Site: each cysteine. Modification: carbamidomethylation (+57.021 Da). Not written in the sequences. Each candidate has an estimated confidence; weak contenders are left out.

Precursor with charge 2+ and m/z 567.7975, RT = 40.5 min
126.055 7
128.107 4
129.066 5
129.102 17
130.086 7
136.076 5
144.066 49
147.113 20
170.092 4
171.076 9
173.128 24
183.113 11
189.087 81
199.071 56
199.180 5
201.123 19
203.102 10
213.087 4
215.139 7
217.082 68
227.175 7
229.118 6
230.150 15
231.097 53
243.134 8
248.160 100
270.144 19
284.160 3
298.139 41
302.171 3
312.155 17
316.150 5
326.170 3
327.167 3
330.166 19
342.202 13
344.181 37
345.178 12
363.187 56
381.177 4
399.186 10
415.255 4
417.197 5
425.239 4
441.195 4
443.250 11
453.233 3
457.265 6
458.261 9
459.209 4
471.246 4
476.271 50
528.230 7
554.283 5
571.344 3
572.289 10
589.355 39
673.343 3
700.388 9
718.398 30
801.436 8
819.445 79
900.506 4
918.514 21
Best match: DTVTEILDTK
Chance of being right: 0.99
Formula: C48H83N11O20
Theoretical neutral mass: 1133.5816 Da
Mass error: -1.0 ppm
Matched intensity: 88%
Backbone bonds with an ion: 8 of 9
Measured neutral mass: 1133.580 Da
Residues the ladder does not order: D1-T2
Marked peaks:
126.055 7 ?
128.107 4 ?
129.066 5 ?
129.102 17 y(1)-H2O
130.086 7 y(1)-NH3
136.076 5 ?
144.066 49 ?
147.113 20 y(1)
170.092 4 ?
171.076 9 ?
173.128 24 internal TV-CO
183.113 11 internal TV-H2O
189.087 81 a(2)
199.071 56 b(2)-H2O
199.180 5 internal IL-CO
201.123 19 internal TV
203.102 10 internal TE-CO
213.087 4 internal TE-H2O
215.139 7 internal EI-CO
217.082 68 b(2)
227.175 7 internal IL
229.118 6 internal LD
230.150 15 y(2)-H2O
231.097 53 internal TE
243.134 8 internal EI
248.160 100 y(2)
270.144 19 ?
284.160 3 internal TVT-H2O
298.139 41 b(3)-H2O
302.171 3 internal TVT
312.155 17 internal VTE-H2O
316.150 5 b(3)
326.170 3 internal TEI-H2O
327.167 3 ?
330.166 19 internal VTE
342.202 13 internal ILD
344.181 37 internal TEI
345.178 12 y(3)-H2O
363.187 56 y(3)
381.177 4 ?
399.186 10 b(4)-H2O
415.255 4 ?
417.197 5 b(4)
425.239 4 ?
441.195 4 ?
443.250 11 internal VTEI
453.233 3 ?
457.265 6 internal TEIL
458.261 9 y(4)-H2O
459.209 4 ?
471.246 4 internal EILD
476.271 50 y(4)
528.230 7 b(5)-H2O
554.283 5 ?
571.344 3 y(5)-H2O
572.289 10 ?
589.355 39 y(5)
673.343 3 ?
700.388 9 y(6)-H2O
718.398 30 y(6)
801.436 8 y(7)-H2O
819.445 79 y(7)
900.506 4 y(8)-H2O
918.514 21 y(8)

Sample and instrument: Experimental condition: run type: standard. The fragmentation method was HCD. Source: synthetic peptides.